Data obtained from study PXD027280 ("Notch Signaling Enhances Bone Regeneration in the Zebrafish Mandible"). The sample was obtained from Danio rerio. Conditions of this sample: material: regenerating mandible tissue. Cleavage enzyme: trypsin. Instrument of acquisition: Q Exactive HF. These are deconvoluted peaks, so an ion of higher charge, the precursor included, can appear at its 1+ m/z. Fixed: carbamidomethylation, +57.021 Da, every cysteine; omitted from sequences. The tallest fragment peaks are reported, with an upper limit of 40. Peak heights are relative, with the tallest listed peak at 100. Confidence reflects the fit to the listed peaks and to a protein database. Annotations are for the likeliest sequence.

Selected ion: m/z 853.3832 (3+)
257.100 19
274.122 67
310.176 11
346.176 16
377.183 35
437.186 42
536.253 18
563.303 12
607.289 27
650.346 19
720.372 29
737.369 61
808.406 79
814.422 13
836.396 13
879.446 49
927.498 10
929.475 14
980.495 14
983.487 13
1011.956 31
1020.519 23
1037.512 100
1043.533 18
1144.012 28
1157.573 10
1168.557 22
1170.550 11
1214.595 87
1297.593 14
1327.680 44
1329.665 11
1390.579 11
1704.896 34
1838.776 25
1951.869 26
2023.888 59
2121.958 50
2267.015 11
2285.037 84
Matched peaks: b2 = 274.122, b3 = 437.186, b4 = 536.253, y5 = 563.303, b5 = 607.289, y6 = 650.346, b6 = 720.372, y7 = 737.369, y8 = 808.406, y9 = 879.446, y10 = 980.495, y19^2 = 1011.956, y11 = 1037.512, y12 = 1168.557, y13 = 1297.593, b11 = 1390.579, y17 = 1838.776, y18 = 1951.869, y20 = 2121.958, y21-H2O = 2267.015, y21 = 2285.037
Best hit: LCYVALDFEQEMGTAASSSSLEK with a sodium ion in place of a proton (+21.982 Da); the site is not settled, good